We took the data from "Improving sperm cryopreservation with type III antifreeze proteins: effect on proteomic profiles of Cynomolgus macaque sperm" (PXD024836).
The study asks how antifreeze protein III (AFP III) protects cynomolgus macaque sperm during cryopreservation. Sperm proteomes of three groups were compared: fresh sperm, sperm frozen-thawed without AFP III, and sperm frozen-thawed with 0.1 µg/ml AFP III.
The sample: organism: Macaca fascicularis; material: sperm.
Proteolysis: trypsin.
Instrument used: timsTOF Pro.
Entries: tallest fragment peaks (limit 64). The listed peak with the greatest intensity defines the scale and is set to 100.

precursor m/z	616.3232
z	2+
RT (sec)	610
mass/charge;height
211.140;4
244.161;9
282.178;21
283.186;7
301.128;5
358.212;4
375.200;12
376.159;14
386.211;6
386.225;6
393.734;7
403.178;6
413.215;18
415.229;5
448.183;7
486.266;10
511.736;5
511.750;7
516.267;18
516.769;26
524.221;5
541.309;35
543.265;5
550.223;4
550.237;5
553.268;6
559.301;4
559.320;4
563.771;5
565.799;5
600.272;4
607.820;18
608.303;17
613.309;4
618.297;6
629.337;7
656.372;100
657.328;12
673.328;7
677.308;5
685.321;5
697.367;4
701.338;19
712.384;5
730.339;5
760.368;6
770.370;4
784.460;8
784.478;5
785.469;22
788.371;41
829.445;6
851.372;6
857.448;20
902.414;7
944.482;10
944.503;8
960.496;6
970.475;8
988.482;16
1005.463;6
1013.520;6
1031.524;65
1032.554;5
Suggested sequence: TVSC[Carbamidomethyl]KPLAMPK
Probability correct: 0.99
Elemental formula: C53H94N14O15S2; Mass error: -11.8 ppm; Observed mass: 1230.632 Da; Order taken from the database: L7-A8
Peaks accounted for: y2 = 244.161, y3 = 375.200, y5 = 559.320, y6 = 656.372, y7 = 784.478, y8 = 944.503, y9 = 1031.524, y9++ = 516.267, y10++ = 565.799, b4 = 448.183, b6 = 673.328, b8 = 857.448, b9 = 988.482, b10++ = 543.265, y9-H2O = 1013.520, b9-H2O = 970.475, a8 = 829.445, a9 = 960.496, precursor-NH3++ = 607.820, internal PL = 211.140, internal PLA = 282.178, internal SC[Carbamidomethyl]K = 376.159, internal PLAM = 413.215